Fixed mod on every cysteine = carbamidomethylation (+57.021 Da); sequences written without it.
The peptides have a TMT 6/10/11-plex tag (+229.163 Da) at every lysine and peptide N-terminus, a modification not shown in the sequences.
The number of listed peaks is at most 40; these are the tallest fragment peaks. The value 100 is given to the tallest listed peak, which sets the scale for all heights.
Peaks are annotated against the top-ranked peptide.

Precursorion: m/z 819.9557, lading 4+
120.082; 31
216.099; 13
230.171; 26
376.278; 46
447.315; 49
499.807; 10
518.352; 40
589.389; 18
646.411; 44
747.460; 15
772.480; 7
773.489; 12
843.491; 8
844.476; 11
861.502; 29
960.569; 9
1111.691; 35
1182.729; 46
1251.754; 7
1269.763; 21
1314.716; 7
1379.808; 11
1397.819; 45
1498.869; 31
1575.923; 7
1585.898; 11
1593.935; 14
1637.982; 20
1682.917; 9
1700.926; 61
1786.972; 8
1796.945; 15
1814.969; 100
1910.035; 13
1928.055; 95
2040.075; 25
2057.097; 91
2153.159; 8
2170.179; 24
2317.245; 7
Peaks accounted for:
376.278	y1 +K
447.315	y2 +A
518.352	y3 +A
589.389	y4 +A
646.411	y5 +G
747.460	y6 +T
861.502	y7 +N
960.569	y8 +V
773.489	b3 +GEK
499.807	b6^2 +PGA
1111.691	b7 +I
1182.729	b8 +A
1269.763	b9 +S
1397.819	b10 +Q
1498.869	b11 +T
1585.898	b12 +S
1700.926	b13 +D
1814.969	b14 +N
1928.055	b15 +L
2057.097	b16 +E
2170.179	b17 +L
2317.245	b18 +F
843.491	y7-18
844.476	y7-17
1251.754	b9-18
1379.808	b10-18
1682.917	b13-18
1796.945	b14-18
1910.035	b15-18
2040.075	b16-17
2153.159	b17-17
1786.972	a14
216.099	SQ internal
120.082	immonium F
230.171	intact tag
Sequences that fit:
1. GEKPGAIASQTSDNLELFVNTGAAAK	99%
PTMs: only the fixed ones
Calculated monoisotopic mass: 3275.7970 Da
Precursor error: -1.0 ppm
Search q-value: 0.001
Source protein: ABC transporter substrate-binding protein (H16_A1399, Q0KBT6)
Organism: Cupriavidus necator

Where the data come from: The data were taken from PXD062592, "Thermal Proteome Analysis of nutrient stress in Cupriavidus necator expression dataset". The biological source of the sample is Cupriavidus necator H16. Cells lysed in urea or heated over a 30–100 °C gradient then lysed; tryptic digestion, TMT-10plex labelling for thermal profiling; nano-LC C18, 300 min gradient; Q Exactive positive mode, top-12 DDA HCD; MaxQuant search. Conditions of this sample: strain: H16; material: cells. Digestion: trypsin. Which instrument? Q Exactive. Peaks come from MaxQuant's processed lists, in which most multiply charged fragments are given as 1+.